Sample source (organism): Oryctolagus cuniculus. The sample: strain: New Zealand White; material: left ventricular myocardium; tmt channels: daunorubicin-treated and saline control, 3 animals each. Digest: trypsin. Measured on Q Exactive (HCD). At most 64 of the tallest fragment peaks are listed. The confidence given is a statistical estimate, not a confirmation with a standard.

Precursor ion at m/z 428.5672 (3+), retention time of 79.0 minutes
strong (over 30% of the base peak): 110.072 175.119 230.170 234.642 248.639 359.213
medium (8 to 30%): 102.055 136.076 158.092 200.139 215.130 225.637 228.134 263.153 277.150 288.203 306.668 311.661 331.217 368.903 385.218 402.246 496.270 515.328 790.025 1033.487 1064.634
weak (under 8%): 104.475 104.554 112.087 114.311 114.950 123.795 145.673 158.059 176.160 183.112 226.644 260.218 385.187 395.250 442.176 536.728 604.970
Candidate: [TMT6plex]-EHGSELNLR
Confidence: highly likely
Formula: C51[13C]4H91N16[15N]O18; Calculated mass: 1282.6833 Da; Protein's organism: Oryctolagus cuniculus; Precursor neutral mass: 1282.680 Da; Residues the ladder does not order: S4-E5
Ion assignments:
  102.055 imm E
  110.072 imm H
  112.087 imm R-NH3
  158.092 y1-NH3
  175.119 y1
  200.139 internal-LN-CO
  228.134 internal-LN
  230.170 tag ion
  248.639 b2 2+
  277.150 b3 2+
  288.203 y2
  311.661 b4-H2O 2+
  331.217 a1
  359.213 b1
  385.187 b5 2+
  385.218 y3-NH3
  402.246 y3
  496.270 b2
  515.328 y4